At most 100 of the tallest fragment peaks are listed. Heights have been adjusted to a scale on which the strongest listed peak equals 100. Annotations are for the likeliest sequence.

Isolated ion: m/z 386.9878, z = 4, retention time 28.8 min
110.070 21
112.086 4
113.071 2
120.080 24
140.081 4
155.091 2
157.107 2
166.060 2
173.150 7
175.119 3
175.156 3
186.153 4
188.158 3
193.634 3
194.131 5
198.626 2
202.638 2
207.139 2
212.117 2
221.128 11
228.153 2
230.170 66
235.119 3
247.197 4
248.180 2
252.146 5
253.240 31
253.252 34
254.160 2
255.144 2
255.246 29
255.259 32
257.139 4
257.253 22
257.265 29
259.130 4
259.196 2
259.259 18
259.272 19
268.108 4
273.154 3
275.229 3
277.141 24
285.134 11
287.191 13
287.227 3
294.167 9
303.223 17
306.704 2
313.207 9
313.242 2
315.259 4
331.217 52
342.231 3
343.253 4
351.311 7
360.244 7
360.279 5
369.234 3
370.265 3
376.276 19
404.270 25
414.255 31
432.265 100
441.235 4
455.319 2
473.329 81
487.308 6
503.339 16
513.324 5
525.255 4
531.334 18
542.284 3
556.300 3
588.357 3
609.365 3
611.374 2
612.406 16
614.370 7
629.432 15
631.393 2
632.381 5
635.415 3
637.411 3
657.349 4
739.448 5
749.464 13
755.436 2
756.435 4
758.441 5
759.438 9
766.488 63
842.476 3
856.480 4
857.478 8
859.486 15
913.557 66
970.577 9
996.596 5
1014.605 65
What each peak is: 376.28 y1 | 473.33 y2 | 629.43 y3 | 766.49 y4 | 913.56 y5 | 1014.61 y6 | 331.22 b1 | 432.27 b2 | 531.33 b3 | 632.38 b4 | 455.32 y2-H2O | 612.41 y3-NH3 | 306.70 y3-NH3 2+ | 749.46 y4-NH3 | 996.60 y6-H2O | 414.26 b2-H2O | 513.32 b3-H2O | 614.37 b4-H2O | 303.22 a1 | 404.27 a2 | 503.34 a3 | 254.16 int RP | 257.14 int FH-CO | 285.13 int FH | 294.17 int HR | 441.24 int FHR | 542.28 int TFHR | 110.07 immonium H | 112.09 immonium R-NH3 | 120.08 immonium F | 230.17 cleaved tag
Interpretation: (tmt)-TTVTFHRPK(tmt) (almost certain, 99%)
Modified residues: a TMT 6/10/11-plex tag on the N-terminus and a TMT 6/10/11-plex tag on K9
Elemental formula: C65[13C]8H119N17[15N]2O17
Calculated mass: 1543.9240 Da
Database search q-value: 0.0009
Measured neutral mass: 1543.922 Da
Order taken from the database: none

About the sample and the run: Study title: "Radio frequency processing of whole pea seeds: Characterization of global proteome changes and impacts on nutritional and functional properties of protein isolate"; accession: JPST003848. The sample under study is from Lathyrus oleraceus subsp. oleraceus. Yellow pea seeds were treated with radio frequency processing and the protein isolate was analysed by TMT-labelled global proteomics. Runs are fractions of two TMT plexes; the mixed conditions are labelled within each run. The sample: material: seed protein isolate. Peptides were produced with trypsin as the protease. These spectra were measured on Q Exactive.